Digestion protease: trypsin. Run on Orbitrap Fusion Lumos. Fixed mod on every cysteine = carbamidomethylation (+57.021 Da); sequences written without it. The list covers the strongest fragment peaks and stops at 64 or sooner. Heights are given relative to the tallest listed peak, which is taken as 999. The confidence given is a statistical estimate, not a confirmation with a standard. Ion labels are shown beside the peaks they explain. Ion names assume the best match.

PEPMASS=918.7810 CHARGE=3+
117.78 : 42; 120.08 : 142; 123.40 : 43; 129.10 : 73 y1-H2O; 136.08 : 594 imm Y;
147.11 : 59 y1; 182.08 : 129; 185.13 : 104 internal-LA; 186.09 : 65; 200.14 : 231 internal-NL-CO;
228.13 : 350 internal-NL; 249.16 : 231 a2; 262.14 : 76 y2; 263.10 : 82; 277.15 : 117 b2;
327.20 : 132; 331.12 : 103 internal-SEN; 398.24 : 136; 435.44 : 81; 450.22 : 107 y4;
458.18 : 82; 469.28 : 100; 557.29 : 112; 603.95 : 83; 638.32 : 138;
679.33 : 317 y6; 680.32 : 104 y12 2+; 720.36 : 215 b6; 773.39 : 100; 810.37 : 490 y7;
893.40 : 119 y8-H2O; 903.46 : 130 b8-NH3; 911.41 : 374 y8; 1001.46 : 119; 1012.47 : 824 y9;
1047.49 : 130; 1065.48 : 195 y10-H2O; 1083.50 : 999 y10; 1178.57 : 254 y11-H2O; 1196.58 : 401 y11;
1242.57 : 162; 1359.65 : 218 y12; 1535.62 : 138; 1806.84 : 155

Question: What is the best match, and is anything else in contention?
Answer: YLSENLLSEGTTSYLATTMTQSTDK
Assignment confidence: 90%
Other possibilities: nothing close